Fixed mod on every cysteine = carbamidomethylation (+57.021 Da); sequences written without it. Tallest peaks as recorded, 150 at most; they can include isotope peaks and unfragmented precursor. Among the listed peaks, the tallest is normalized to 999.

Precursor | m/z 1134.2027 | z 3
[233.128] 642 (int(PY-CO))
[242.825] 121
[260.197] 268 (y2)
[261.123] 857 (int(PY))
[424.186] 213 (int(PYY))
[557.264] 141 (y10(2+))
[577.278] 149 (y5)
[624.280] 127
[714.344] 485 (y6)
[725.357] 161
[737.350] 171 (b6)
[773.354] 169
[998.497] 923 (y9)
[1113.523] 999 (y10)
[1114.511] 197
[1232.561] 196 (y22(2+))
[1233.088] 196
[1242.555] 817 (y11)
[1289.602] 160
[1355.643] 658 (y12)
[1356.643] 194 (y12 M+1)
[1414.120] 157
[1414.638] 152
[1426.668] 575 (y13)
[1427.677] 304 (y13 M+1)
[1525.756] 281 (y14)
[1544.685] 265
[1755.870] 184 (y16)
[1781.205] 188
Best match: AELPYYSLTDYDTLTEVALEN[Deamidated]GNIHSDDLK
Probability: 90%
Mods: deamidation on N21 | Elemental formula: C150H226N34O56 | Theoretical neutral mass: 3399.5882 Da | Intensity explained: 81% | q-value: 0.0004

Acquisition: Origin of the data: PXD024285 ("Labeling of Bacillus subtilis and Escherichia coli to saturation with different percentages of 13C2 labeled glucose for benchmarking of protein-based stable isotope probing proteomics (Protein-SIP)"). Species in the dataset: Escherichia coli and Bacillus subtilis subsp. subtilis 6051-HGW. Experimental condition: strain: ATCC 6051; material: cells; medium: Bacillus minimal medium with glucose; treatment: glucose-2-13C labeling; dose: 0% 13C2 glucose (natural abundance). Digestion of the proteins employed trypsin. Fragmentation: HCD; instrument: Q Exactive Plus.